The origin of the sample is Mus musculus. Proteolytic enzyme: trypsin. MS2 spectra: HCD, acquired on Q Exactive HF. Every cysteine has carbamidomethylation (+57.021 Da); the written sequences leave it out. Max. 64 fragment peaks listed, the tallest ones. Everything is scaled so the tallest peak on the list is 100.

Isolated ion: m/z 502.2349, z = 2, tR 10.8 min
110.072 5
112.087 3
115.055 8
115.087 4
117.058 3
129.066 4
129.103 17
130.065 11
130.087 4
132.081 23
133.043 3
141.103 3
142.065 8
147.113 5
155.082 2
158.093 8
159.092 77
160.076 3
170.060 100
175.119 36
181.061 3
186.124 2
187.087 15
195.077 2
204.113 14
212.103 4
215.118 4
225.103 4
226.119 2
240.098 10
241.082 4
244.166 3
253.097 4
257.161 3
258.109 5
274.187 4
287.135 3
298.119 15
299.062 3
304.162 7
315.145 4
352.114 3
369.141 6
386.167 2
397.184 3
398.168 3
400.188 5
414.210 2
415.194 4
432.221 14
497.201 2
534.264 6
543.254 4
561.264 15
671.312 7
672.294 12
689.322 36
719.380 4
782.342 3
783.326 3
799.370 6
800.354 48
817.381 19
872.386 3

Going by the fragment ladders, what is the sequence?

A precursor at m/z 502.2349 with charge 2+ means a neutral mass of 1002.455 Da.

With water plus a proton (19.018) as the starting point, the y ladder from the C-terminus reads:
y1 175.119: +156.101 = R
y2 304.162: +129.043 = E
y3 432.221: +128.059 = Q
y4 561.264: +129.043 = E
y5 689.322: +128.058 = Q
y6 817.381: +128.059 = Q
Last y ion to whole peptide (MH+): 186.08 = W

The peptide matched here is WQQEQER; its mass is calculated as 1002.452 Da.

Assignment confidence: 0.99
Fragment matches:
175.119 → y1
304.162 → y2
432.221 → y3
561.264 → y4
689.322 → y5
817.381 → y6
315.145 → b2
158.093 → y1-NH3
287.135 → y2-NH3
414.210 → y3-H2O
415.194 → y3-NH3
543.254 → y4-H2O
671.312 → y5-H2O
672.294 → y5-NH3
799.370 → y6-H2O
800.354 → y6-NH3
400.188 → y6-H2O(2+)
298.119 → b2-NH3
240.098 → internal QE-H2O
258.109 → internal QE
386.167 → internal QQE
112.087 → imm. R-NH3
159.092 → imm. W